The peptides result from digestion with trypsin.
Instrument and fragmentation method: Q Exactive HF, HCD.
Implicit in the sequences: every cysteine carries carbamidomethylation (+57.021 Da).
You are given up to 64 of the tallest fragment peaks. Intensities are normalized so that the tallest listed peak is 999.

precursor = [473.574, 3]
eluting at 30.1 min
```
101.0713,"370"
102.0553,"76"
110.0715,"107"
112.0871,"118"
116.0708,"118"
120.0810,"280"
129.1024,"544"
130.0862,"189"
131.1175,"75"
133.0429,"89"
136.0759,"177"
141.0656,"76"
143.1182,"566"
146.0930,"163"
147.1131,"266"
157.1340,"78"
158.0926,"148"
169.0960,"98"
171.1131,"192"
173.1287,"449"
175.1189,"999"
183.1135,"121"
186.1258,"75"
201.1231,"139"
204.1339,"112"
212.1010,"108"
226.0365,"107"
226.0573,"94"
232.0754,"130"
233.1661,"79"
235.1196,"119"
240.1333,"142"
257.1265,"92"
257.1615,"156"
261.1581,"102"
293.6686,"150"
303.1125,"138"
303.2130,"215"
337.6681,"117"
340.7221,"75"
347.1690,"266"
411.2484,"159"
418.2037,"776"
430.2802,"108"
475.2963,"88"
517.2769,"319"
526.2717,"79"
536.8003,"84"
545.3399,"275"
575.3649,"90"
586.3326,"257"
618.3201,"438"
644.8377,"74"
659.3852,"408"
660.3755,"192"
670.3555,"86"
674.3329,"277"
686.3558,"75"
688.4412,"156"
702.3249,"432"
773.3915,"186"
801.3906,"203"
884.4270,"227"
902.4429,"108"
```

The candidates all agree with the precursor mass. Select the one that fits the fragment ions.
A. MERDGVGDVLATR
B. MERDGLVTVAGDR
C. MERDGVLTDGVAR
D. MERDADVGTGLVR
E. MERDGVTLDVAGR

Option B. Count of matched b and y ions: 1 for A, 8 for B, 5 for C, 2 for D and 3 for E.

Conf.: 0.99
Explained peaks:
175.1189,y1
347.1690,y3
418.2037,y4
517.2769,y5
618.3201,y6
702.3249,b6
801.3906,b7
902.4429,b8
158.0926,y1-NH3
884.4270,b8-H2O
674.3329,a6
102.0553,E immonium
112.0871,R-NH3 immonium